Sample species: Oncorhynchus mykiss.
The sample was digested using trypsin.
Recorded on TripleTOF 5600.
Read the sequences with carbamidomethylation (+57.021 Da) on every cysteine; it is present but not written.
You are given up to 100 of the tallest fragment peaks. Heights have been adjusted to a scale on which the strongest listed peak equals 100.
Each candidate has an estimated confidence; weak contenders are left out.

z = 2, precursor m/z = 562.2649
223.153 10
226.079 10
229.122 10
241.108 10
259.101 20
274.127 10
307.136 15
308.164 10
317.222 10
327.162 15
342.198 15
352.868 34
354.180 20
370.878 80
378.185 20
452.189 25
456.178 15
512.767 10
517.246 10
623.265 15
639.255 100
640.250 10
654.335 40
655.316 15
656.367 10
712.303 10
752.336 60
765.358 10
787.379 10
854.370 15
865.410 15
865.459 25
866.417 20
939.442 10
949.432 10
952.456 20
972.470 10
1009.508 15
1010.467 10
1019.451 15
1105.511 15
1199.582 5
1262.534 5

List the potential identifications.
NGSLICTACK
Confidence: confident, 99%
Close rivals: -

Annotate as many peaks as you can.
639.255: y5+, 752.336: y6+, 378.185: y3+, 259.101: b3+, 354.180: b4-H2O+, 952.456: y8+, 865.410: y7+, 307.136: y2+

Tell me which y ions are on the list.
y2, y3, y5, y6, y7 and y8.

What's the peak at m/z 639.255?
The peak at m/z 639.255 comes from y5+, that is, the last 5 residues (CTACK), charge 1+.